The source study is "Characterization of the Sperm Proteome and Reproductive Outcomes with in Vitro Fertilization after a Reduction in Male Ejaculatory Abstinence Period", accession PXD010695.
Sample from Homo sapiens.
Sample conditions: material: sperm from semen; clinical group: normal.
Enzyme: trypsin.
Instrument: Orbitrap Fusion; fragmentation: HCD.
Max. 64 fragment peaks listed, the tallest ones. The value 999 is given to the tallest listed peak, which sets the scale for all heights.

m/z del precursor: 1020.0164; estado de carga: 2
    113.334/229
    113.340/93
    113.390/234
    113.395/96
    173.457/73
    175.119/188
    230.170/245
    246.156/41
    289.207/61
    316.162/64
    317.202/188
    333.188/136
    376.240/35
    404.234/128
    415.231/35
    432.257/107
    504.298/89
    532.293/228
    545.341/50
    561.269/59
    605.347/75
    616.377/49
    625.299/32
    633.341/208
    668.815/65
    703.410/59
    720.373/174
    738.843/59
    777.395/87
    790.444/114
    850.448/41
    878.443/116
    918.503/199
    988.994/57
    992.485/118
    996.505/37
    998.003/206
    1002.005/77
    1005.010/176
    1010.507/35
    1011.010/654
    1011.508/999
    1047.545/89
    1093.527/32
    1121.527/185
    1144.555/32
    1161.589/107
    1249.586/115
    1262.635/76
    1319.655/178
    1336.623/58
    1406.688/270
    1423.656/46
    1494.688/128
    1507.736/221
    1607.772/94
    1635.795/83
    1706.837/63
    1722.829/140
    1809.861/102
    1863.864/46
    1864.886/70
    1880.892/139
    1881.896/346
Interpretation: [TMT6plex]-SSQTSGTNEQSSAIVSAR (prob. 0.99)
Molecular formula: C78[13C]4H140N25[15N]O34
Calculated monoisotopic mass: 2038.0130 Da
Backbone bonds with an ion: 17 of 17
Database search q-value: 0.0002
Protein: General vesicular transport factor p115 (USO1, O60763)
Position in protein: 765-782
Precursor neutral mass: 2038.018 Da
Residues whose order the peaks leave open: none
Peaks accounted for:
m/z 175.119: y1
m/z 230.170: cleaved tag
m/z 246.156: y2
m/z 289.207: a1
m/z 316.162: y3-NH3
m/z 317.202: b1
m/z 333.188: y3
m/z 376.240: a2
m/z 404.234: b2
m/z 415.231: y4-NH3
m/z 432.257: y4
m/z 504.298: a3
m/z 532.293: b3
m/z 545.341: y5
m/z 605.347: a4
m/z 616.377: y6
m/z 633.341: b4
m/z 703.410: y7
m/z 720.373: b5
m/z 777.395: b6
m/z 790.444: y8
m/z 850.448: a7
m/z 878.443: b7
m/z 918.503: y9
m/z 992.485: b8
m/z 1011.010: parent-H2O 2+
m/z 1011.508: parent-NH3 2+
m/z 1047.545: y10
m/z 1093.527: a9
m/z 1121.527: b9
m/z 1144.555: y11-NH3
m/z 1161.589: y11
m/z 1249.586: b10
m/z 1262.635: y12
m/z 1319.655: y13
m/z 1336.623: b11
m/z 1406.688: y14
m/z 1423.656: b12
m/z 1494.688: b13
m/z 1507.736: y15
m/z 1607.772: b14
m/z 1635.795: y16
m/z 1706.837: b15
m/z 1722.829: y17